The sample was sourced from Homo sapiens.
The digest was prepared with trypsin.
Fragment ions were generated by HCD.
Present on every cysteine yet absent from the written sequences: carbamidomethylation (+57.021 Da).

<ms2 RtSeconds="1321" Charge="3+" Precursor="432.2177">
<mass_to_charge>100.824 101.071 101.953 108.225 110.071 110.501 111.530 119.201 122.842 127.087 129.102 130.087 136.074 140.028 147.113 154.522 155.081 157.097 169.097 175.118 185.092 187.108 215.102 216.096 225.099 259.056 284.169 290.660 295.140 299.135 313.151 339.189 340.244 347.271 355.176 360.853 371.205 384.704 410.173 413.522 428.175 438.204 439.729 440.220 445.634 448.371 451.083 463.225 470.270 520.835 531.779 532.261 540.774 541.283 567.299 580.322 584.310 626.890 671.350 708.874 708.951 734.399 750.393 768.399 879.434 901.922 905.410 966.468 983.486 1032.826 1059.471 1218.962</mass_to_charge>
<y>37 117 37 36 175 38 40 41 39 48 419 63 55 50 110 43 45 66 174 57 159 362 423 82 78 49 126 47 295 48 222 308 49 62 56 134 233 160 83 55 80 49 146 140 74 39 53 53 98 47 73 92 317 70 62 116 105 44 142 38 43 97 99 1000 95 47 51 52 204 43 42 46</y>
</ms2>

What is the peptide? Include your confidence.
#1 VDPSQPSNVSHK, 99%

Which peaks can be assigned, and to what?
101.071: Imm-Q
110.071: Imm-H
129.102: y1-H2O
130.087: y1-NH3
147.113: y1
157.097: int(PS-CO)
185.092: int(PS)
187.108: a2
215.102: b2
216.096: int(SQ)
225.099: int(SH)
284.169: y2
295.140: int(PSQ-H2O)
299.135: int(PSN)
313.151: int(PSQ)
360.853: y10 3+
371.205: y3
384.704: y7 2+
428.175: int(DPSQ)
439.729: y8-H2O 2+
440.220: y8-NH3 2+
470.270: y4
532.261: y10-NH3 2+
540.774: y10 2+
584.310: y5
671.350: y6
750.393: y7-H2O
768.399: y7
879.434: y8-NH3
966.468: y9-NH3
983.486: y9